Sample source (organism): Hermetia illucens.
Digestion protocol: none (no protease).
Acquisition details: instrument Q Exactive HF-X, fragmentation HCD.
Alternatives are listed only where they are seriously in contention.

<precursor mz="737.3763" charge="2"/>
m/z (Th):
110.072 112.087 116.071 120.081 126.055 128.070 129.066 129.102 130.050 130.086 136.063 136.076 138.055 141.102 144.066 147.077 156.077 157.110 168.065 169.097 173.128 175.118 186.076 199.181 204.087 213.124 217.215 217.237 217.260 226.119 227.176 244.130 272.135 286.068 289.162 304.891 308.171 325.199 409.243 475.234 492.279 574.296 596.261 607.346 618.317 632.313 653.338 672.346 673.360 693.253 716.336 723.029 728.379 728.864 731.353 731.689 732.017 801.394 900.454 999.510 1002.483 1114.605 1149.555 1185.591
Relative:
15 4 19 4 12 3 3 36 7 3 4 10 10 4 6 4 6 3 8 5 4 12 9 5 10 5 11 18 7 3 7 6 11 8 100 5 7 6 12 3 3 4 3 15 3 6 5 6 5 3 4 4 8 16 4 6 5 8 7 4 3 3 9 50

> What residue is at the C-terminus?
Arginine (R)

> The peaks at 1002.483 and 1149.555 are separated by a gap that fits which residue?
The interval measures 147.072 and matches phenylalanine (F), residue mass 147.068.

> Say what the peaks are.
175.118 is y1+ | 289.162 is y2+ | 475.234 is y4+ | 574.296 is y5+ | 673.360 is y6+ | 1002.483 is y9+ | 1149.555 is y10+ | 653.338 is y11++ | 169.097 is b2+ | 325.199 is b3+ | 672.346 is b6+ | 801.394 is b7+ | 900.454 is b8+ | 999.510 is b9+ | 1185.591 is b11+ | 157.110 is y1-H2O+ | 272.135 is y2-NH3+ | 308.171 is b3-NH3+ | 141.102 is a2+ | 728.379 is parent-H2O++ | 728.864 is parent-NH3++ | 112.087 is immonium R-NH3 | 120.081 is immonium F

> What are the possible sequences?
PARFAEEVVADNR, almost certain

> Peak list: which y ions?
y1, y2, y4, y5, y6, y9, y10 and y11.

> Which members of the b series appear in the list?
b2, b3, b6, b7, b8, b9 and b11.

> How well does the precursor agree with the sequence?
By calculation the m/z is 737.3759, which means an error of +0.6 ppm.

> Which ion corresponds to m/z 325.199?
Peak m/z 325.199 -> b3+: the first 3 residues (PAR), charge 1+.